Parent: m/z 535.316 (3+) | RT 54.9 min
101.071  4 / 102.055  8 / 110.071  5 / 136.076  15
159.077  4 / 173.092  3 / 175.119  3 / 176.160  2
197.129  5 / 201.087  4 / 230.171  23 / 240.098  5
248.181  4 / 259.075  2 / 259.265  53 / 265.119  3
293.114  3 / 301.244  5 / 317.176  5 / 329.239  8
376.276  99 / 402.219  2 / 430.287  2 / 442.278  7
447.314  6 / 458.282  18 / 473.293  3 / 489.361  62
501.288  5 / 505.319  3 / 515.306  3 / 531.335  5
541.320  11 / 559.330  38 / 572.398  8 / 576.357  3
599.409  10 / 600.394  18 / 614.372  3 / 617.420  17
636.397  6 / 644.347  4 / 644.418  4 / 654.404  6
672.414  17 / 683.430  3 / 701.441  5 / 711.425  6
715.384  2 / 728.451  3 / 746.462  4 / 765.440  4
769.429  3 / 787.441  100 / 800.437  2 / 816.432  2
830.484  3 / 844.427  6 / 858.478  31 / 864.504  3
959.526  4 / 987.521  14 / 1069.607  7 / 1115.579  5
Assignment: [TMT6plex]-VETLDAEQIK[TMT6plex] (prob. 0.99)
Elemental formula: C65[13C]8H124N14[15N]2O23
Share of listed intensity explained: 72%
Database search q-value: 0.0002
Protein: ATP-dependent zinc metalloprotease FtsH (ftsH, P37476)
Protein's organism: Bacillus subtilis
Neutral mass: 1602.926 Da
Stretches of unproven order: none
Ion assignments: 376.276 [y1 +K[TMT6plex]] | 489.361 [y2 +I] | 617.420 [y3 +Q] | 746.462 [y4 +E] | 329.239 [b1 +[TMT6plex]-V] | 458.282 [b2 +E] | 559.330 [b3 +T] | 672.414 [b4 +L] | 787.441 [b5 +D] | 858.478 [b6 +A] | 987.521 [b7 +E] | 1115.579 [b8 +Q] | 599.409 [y3-H2O] | 600.394 [y3-NH3] | 728.451 [y4-H2O] | 541.320 [b3-H2O] | 654.404 [b4-H2O] | 769.429 [b5-H2O] | 301.244 [a1] | 430.287 [a2] | 531.335 [a3] | 644.418 [a4] | 830.484 [a6] | 959.526 [a7] | 173.092 [int(AE-CO)] | 201.087 [int(AE)] | 101.071 [immonium Q] | 102.055 [immonium E] | 230.171 [cleaved tag]

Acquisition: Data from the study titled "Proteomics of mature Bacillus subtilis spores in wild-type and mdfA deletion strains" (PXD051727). Sample species: Bacillus subtilis PY79. Conditions of this sample: strain: PY79; material: mature spores; extract: high pH reversed-phase peptide fraction; fraction: 2. Proteins were cut into peptides with trypsin. MS instrument: Orbitrap Fusion.